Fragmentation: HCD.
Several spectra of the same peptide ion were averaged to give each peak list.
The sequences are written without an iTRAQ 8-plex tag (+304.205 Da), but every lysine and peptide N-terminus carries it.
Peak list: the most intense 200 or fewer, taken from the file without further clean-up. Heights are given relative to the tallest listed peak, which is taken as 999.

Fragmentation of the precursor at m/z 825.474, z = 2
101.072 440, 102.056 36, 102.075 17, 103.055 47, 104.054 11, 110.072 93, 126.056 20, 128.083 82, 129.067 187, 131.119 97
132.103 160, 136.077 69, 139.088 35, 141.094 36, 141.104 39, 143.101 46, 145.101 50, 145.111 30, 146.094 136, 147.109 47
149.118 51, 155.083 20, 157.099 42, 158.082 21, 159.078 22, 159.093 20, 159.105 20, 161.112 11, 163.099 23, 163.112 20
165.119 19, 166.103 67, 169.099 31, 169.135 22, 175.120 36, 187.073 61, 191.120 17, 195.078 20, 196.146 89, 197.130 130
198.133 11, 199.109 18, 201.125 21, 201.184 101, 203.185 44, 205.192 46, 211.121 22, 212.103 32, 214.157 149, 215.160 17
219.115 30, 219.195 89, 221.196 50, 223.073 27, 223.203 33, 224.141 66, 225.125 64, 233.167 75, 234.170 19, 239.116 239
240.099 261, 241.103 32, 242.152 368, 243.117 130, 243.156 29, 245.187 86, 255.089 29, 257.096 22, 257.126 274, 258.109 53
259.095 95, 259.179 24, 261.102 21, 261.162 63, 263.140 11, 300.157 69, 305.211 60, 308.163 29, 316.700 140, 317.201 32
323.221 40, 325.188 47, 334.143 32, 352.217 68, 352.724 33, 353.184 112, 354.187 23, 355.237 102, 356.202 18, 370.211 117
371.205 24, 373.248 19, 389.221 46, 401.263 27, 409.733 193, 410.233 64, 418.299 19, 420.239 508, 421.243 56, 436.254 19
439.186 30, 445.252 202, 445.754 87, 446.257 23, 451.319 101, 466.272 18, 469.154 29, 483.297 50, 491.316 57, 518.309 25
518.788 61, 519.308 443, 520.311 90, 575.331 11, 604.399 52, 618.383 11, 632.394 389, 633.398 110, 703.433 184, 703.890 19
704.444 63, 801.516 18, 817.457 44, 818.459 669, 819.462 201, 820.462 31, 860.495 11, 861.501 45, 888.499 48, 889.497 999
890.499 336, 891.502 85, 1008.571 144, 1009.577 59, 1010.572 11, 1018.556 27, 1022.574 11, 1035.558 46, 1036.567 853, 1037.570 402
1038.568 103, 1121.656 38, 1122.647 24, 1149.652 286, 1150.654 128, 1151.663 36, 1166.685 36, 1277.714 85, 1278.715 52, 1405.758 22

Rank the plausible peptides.
DVIADAFLQQIL (secure)

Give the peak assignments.
889.497 (b6) | 1036.567 (b7) | 818.459 (b5) | 420.239 (b1) | 519.308 (b2) | 101.072 (imm(Q)) | 1037.570 (b7 isotope) | 632.394 (b3) | 242.152 (int(LQ)) | 890.499 (b6 isotope) | 1149.652 (b8) | 257.126 (int(QQ)) | 819.462 (b5 isotope) | 703.433 (b4) | 132.103 (y1) | 214.157 (int(LQ-CO)) | 1008.571 (a7) | 1150.654 (b8 isotope) | 370.211 (int(LQQ)) | 633.398 (b3 isotope) | 1038.568 (b7 2nd isotope) | 355.237 (y3-H2O) | 520.311 (b2 isotope) | 245.187 (y2) | 1277.714 (b9) | 891.502 (b6 2nd isotope) | 233.167 (int(FL-CO)) | 300.157 (int(IAD)) | 261.162 (int(FL)) | 704.444 (b4 isotope) | 187.073 (int(AD)) | 305.211 (whole tag) | 1009.577 (a7 isotope) | 491.316 (a2) | 421.243 (b1 isotope) | 258.109 (int(ADA)) | 1278.715 (b9 isotope) | 604.399 (a3) | 483.297 (y4-H2O) | 389.221 (int(FLQ)) | 861.501 (a6) | 1121.656 (a8) | 1151.663 (b8 2nd isotope) | 334.143 (int(DAF)) | 820.462 (b5 2nd isotope) | 219.115 (int(AF)) | 243.156 (int(LQ) isotope) | 1018.556 (y9) | 1122.647 (a8 isotope) | 159.078 (int(AD-CO)) | 1405.758 (b10) | 373.248 (y3) | 234.170 (int(FL-CO) isotope) | 191.120 (int(AF-CO)) | 215.160 (int(LQ-CO) isotope) | 102.075 (imm(Q) isotope) | 1010.572 (a7 2nd isotope)

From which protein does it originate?
Isocitrate dehydrogenase [NADP] (icd, P08200), residues 279 to 290.

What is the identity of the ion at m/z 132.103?
The peak at m/z 132.103 belongs to y1, i.e. the last residue (L), charge 1+.

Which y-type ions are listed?
y1, y2, y3 and y9.

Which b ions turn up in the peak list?
b1, b2, b3, b4, b5, b6, b7, b8, b9 and b10.